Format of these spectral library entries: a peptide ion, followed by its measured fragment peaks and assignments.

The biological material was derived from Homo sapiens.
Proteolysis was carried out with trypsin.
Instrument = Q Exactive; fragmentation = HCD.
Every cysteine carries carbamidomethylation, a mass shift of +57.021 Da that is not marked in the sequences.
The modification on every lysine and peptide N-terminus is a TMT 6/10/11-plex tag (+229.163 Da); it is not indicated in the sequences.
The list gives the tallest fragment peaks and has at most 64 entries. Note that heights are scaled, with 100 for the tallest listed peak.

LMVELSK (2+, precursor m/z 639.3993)
120.081: 2%
133.043: 1%
136.076: 2%
159.091: 1%
173.150: 2%
175.119: 2%
175.156: 4%
186.153: 3%
188.160: 6%
229.167: 2%
230.171: 100% = whole tag
231.116: 1% = int MV
233.854: 1%
248.181: 9%
270.593: 1%
315.260: 25% = a1
342.201: 2% = int VEL
343.255: 45% = b1
352.428: 1%
360.160: 2% = int MVE
365.239: 1%
376.276: 22% = y1
383.738: 1%
384.880: 2%
428.223: 1%
445.298: 2% = y2-H2O
446.301: 6% = a2
453.562: 1%
463.309: 27% = y2
473.292: 2%
474.296: 43% = b2
477.323: 3%
490.327: 1%
545.370: 7% = a3
551.669: 1%
551.716: 1%
573.364: 19% = b3
576.393: 23% = y3
581.359: 2%
629.573: 1%
630.396: 1% = precursor-H2O^2
663.859: 2%
674.411: 7% = a4
687.425: 2% = y4-H2O
699.393: 2%
702.408: 37% = b4
705.436: 20% = y4
717.393: 2%
731.997: 1%
780.659: 1%
787.494: 4% = a5
790.530: 2%
804.504: 19% = y5
815.495: 15% = b5
902.526: 4% = b6
920.537: 3%
935.546: 23% = y6
1048.631: 8%
1102.648: 5%
1104.647: 2%
1119.665: 16%
1120.665: 31%
1121.940: 1%
1123.678: 17%
ID confidence: secure

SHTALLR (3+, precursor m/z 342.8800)
145.097: 9% = int TA-CO
155.081: 1% = int TA-H2O
156.113: 7%
157.134: 5% = int AL-CO
158.092: 12% = y1-NH3
173.092: 5% = int TA
173.150: 4%
175.119: 40% = y1
175.156: 1%
176.160: 3%
183.113: 1%
183.149: 1%
185.129: 6% = int AL
188.160: 1%
197.103: 1%
198.632: 5%
199.181: 7% = int LL-CO
204.632: 15%
213.135: 3%
213.626: 2%
213.637: 100%
225.098: 2%
227.176: 4% = int LL
227.634: 19% = b2^2
230.170: 25% = whole tag
236.639: 1%
242.148: 4%
247.197: 2%
248.181: 5%
255.155: 19%
256.145: 5%
264.161: 3%
269.153: 16% = b3-H2O^2
271.176: 18% = y2-NH3
278.158: 7% = b3^2
281.668: 1%
286.176: 2% = int TAL
288.203: 20% = y2
290.674: 33%
299.192: 7%
304.672: 7% = b4-H2O^2
316.202: 1%
316.218: 8%
317.203: 33% = b1
330.873: 1%
336.876: 15% = precursor-H2O^3
346.714: 4% = y6-H2O^2
366.251: 2%
384.260: 4% = y3-NH3
401.287: 30% = y3
408.256: 1%
426.266: 14% = a2
436.251: 4% = b2-H2O
454.261: 18% = b2
455.297: 1% = y4-NH3
471.288: 1%
472.324: 31% = y4
498.304: 1%
511.284: 1%
529.346: 3%
539.328: 2%
555.361: 4% = y5-H2O
573.372: 12% = y5
583.356: 4%
ID confidence: secure

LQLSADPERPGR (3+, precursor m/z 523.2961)
120.081: 2%
136.076: 2%
158.092: 3% = y1-NH3
173.150: 1%
175.119: 13% = y1
176.160: 1%
188.160: 1%
190.053: 2%
199.108: 6% = int PE-CO
214.155: 1%
227.103: 3% = int PE
230.170: 37% = whole tag
243.150: 8% = y4^2
248.181: 12%
269.161: 1%
274.103: 1% = int SAD
312.167: 4% = y3-NH3
315.260: 6% = a1
326.183: 3%
329.193: 19% = y3
338.184: 3%
338.680: 1%
343.254: 15% = b1
344.213: 1%
347.685: 13% = y6-NH3^2
354.255: 2%
356.198: 100% = y6^2
360.280: 1%
365.239: 4%
366.177: 4%
376.276: 10%
383.203: 4% = int PER
443.317: 3% = a2
458.282: 4%
461.283: 1%
468.268: 6% = y4-NH3
471.313: 25% = b2
489.360: 2%
537.278: 1% = int PERPG
546.306: 1%
554.302: 5%
555.288: 9%
556.401: 2% = a3
558.309: 3%
574.304: 4%
584.396: 10% = b3
594.380: 1%
597.311: 9% = y5-NH3
604.387: 1%
610.857: 1%
621.380: 1%
626.372: 7%
651.356: 5%
653.419: 1% = b4-H2O
669.368: 2%
671.431: 9% = b4
694.362: 9% = y6-NH3
711.388: 4% = y6
742.467: 5% = b5
757.441: 1%
840.468: 3% = b6-NH3
857.494: 27% = b6
888.533: 1%
889.502: 4%
ID confidence: secure

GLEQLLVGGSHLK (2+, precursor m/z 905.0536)
173.150: 6%
186.153: 5%
188.160: 4%
230.170: 75% = whole tag
248.181: 6%
259.197: 5% = a1
287.192: 28% = b1
311.147: 4%
339.141: 4% = int GGSH
372.281: 23% = a2
376.276: 77% = y1
400.276: 28% = b2
452.226: 6%
489.361: 51% = y2
501.324: 15% = a3
523.300: 4%
529.319: 57% = b3
546.345: 10%
551.295: 6%
626.420: 27% = y3
629.383: 18% = a4
646.881: 5%
651.873: 4% = b11-H2O^2
656.376: 4%
657.378: 88% = b4
664.379: 4%
673.376: 4%
713.453: 11% = y4
742.467: 27% = a5
769.466: 4%
770.464: 100% = b5
809.487: 4% = y6-H2O
826.494: 7%
827.495: 80% = y6
855.551: 11% = a6
882.547: 4%
883.547: 83% = b6
896.049: 9% = precursor-H2O^2
896.545: 12% = precursor-NH3^2
926.564: 43% = y7
954.617: 5% = a7
982.615: 47% = b7
1039.645: 46% = b8
1096.658: 11% = b9
1152.731: 15% = y9
1155.698: 5% = a10
1165.681: 6% = b10-H2O
1183.691: 16% = b10
1263.767: 8% = y10-NH3
1280.796: 8% = y10
1292.752: 7% = a11
1302.740: 5% = b11-H2O
1320.748: 14% = b11
1409.834: 8% = y11
1433.837: 7% = b12
1451.842: 4%
1579.941: 8%
1633.962: 6%
1635.961: 4%
1636.965: 8%
1650.977: 6%
1651.976: 27%
1653.985: 29%
1654.985: 36%
ID confidence: secure

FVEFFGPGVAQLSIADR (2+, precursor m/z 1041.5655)
120.081: 3% = immonium F
155.082: 8% = int GP
158.093: 7% = y1-NH3
175.119: 65% = y1
176.160: 5%
186.153: 3%
188.160: 8%
200.103: 5% = int AQ
201.124: 5% = int LS
212.103: 6% = int GPG
226.155: 5%
229.119: 5% = int VE
230.170: 92% = whole tag
254.150: 8% = int PGV
273.119: 6% = y2-NH3
283.178: 3%
290.146: 4% = y2
311.172: 5% = int GPGV
325.187: 5% = int PGVA
344.157: 6% = y3-NH3
349.244: 40% = a1
361.183: 6% = y3
365.181: 5%
377.239: 100% = b1
382.209: 2%
448.312: 22% = a2
453.246: 7% = int PGVAQ
474.268: 6% = y4
476.307: 53% = b2
561.299: 10% = y5
577.355: 18% = a3
591.833: 2%
605.351: 87% = b3
674.385: 6% = y6
724.423: 21% = a4
752.418: 54% = b4
802.441: 6% = y7
871.493: 12% = a5
873.481: 13% = y8
899.486: 28% = b5
956.508: 35% = b6
1033.061: 5% = precursor-NH3^2
1109.604: 3% = y11-NH3
1110.583: 14% = b8
1126.622: 26% = y11
1166.625: 5% = y12-NH3
1181.655: 6% = a9
1183.642: 40% = y12
1209.648: 12% = b9
1280.694: 6% = b10
1330.712: 27% = y13
1408.752: 3% = b11
1409.738: 5%
1477.780: 28% = y14
1588.823: 3% = y15-H2O
1589.809: 7% = y15-NH3
1606.825: 21% = y15
1705.900: 17% = y16
1852.912: 4%
1853.958: 10%
1906.984: 3%
1907.973: 7%
1923.997: 6%
1924.999: 25%
ID confidence: secure